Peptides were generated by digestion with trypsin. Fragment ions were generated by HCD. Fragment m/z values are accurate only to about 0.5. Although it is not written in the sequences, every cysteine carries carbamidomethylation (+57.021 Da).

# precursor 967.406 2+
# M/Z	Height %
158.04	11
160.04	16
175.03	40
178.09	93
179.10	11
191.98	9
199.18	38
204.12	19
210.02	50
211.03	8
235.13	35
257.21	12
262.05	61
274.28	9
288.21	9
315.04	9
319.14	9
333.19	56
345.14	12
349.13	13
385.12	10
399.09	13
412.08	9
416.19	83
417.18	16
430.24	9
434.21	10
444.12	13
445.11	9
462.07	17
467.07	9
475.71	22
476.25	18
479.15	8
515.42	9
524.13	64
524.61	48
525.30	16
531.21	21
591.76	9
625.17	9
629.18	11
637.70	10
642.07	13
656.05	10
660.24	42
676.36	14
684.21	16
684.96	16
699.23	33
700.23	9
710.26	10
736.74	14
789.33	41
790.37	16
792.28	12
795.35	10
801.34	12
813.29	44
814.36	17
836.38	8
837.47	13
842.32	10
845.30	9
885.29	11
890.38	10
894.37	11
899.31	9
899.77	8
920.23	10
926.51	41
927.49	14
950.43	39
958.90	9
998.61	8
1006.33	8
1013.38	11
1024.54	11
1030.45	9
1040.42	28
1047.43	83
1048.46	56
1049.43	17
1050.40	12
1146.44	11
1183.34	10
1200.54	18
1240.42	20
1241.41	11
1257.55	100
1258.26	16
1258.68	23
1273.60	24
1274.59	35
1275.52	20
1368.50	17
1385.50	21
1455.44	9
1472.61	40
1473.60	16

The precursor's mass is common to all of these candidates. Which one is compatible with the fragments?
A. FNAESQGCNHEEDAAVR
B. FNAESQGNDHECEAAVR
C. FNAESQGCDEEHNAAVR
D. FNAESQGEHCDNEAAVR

Candidate A, FNAESQGCNHEEDAAVR. For the b and y ions, the match counts are 24 for A, 17 for B, 18 for C and 18 for D.

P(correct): 0.99
Peak identities: {"y1-NH3": 158.04, "y1": 175.03, "b2": 262.05, "y2": 274.28, "b3-H2O": 315.04, "b3": 333.19, "y3": 345.14, "y4": 416.19, "y4 iso1": 417.18, "a4": 434.21, "b4-H2O": 444.12, "b4": 462.07, "y5 or b5-H2O": 531.21, "y6": 660.24, "y13²⁺": 736.74, "y7": 789.33, "y7 iso1": 790.37, "y14²⁺": 801.34, "b8": 894.37, "y8": 926.51, "y8 iso1": 927.49, "y9": 1040.42, "y10": 1200.54, "y11-NH3": 1240.42, "y11-NH3 iso1": 1241.41, "y11": 1257.55, "b11": 1274.59, "b11 iso1": 1275.52, "y12-NH3": 1368.50, "y12 or b12-H2O": 1385.50, "y13": 1472.61, "y13 iso1": 1473.60}